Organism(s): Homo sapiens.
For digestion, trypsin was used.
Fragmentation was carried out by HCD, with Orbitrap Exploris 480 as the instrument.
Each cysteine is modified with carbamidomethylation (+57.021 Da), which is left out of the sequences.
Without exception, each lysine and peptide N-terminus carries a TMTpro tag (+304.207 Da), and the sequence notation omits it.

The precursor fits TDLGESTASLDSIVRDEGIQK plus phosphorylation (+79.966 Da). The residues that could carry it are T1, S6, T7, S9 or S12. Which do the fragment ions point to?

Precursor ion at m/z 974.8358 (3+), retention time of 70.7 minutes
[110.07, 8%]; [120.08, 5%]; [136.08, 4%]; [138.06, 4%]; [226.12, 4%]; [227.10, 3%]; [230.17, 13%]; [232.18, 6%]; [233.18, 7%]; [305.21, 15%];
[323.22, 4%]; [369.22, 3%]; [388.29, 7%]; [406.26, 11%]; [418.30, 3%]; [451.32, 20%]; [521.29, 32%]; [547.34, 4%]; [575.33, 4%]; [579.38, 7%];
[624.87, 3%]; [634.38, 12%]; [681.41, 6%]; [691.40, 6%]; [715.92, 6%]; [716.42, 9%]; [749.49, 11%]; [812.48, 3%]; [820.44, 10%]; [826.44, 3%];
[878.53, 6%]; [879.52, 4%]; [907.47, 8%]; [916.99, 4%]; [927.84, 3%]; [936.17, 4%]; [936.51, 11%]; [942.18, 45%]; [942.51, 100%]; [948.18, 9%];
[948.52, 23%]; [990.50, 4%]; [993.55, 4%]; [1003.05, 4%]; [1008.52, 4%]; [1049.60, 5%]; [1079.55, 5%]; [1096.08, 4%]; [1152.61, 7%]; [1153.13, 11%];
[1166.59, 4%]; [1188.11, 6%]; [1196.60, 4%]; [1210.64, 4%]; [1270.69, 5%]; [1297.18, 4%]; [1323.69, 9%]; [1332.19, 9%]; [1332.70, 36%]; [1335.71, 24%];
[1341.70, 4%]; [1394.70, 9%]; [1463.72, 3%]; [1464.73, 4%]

Evidence: b9 at 1166.59 and b11 at 1394.70. Fits S12. Does not fit S9. Judged by b8 at 1079.55, b9 at 1166.59 and b11 at 1394.70, the fit is to S12 and not to T7. Ion evidence (b6 at 907.47, b8 at 1079.55 and b11 at 1394.70) fits S12, not S6. The modified site is S12, giving TDLGESTASLDS[Phospho]IVRDEGIQK.

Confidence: 99%
Peak labels:
cleaved tag 305.21
b1 406.26
y1 451.32
b2 521.29
y7++ 575.33
y2 579.38
y8++ 624.87
b3 634.38
y9++ 681.41
b4 691.40
y10-H3PO4++ 715.92
y10-H3PO4++ 13C 716.42
y4 749.49
b5 820.44
y5 878.53
b6 907.47
prec-H3PO4+++ 942.18
prec-H3PO4+++ 13C 942.51
b7-H2O 990.50
y6 993.55
y16-H3PO4++ 1003.05
b7 1008.52
b8 1079.55
y18-H3PO4++ 1096.08
y19-H3PO4++ 1152.61
y19-H3PO4++ 13C 1153.13
b9 1166.59
b11 1394.70
b12-H3PO4 1463.72
b12-H3PO4 13C 1464.73